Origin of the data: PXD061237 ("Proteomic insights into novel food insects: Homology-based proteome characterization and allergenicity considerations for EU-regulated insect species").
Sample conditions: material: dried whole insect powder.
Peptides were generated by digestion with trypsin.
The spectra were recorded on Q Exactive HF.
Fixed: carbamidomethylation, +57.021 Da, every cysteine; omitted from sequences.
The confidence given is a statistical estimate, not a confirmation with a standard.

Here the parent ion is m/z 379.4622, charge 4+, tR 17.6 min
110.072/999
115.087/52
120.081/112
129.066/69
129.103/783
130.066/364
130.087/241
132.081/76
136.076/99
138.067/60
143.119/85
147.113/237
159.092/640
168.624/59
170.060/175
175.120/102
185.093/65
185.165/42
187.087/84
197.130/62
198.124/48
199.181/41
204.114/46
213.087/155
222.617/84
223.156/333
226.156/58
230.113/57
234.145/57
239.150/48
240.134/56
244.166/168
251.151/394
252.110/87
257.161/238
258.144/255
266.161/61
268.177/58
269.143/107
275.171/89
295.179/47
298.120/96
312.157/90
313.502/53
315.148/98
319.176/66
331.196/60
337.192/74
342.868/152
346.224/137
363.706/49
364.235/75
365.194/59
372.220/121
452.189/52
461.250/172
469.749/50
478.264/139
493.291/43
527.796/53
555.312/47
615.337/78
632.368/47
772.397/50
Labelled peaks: 147.11 y1 +K | 275.17 y2 +Q | 461.25 y3 +W | 772.40 y6 +PDV | 251.15 b2 +HL | 364.24 b3 +I | 615.34 b5 +NH | 372.22 b6++ +K | 478.26 b8++ +PD | 319.18 b8+++ | 527.80 b9++ +V | 129.10 y1-H2O | 130.09 y1-NH3 | 257.16 y2-H2O | 258.14 y2-NH3 | 222.62 y3-NH3++ | 346.22 b3-H2O | 363.71 b6-NH3++ | 469.75 b8-NH3++ | 223.16 a2 | 185.09 PD-CO internal | 213.09 PD internal | 226.16 KP internal | 252.11 NH internal | 266.16 HK internal | 312.16 PDV internal | 315.15 WQ internal | 365.19 INH internal | 493.29 INHK internal | 110.07 immonium H | 159.09 immonium W
Candidate: HLINHKPDVWQK (confidence 0.99)
Mods: none
Calculated monoisotopic mass: 1513.8154 Da
Precursor error: +2.8 ppm
Intensity explained: 69%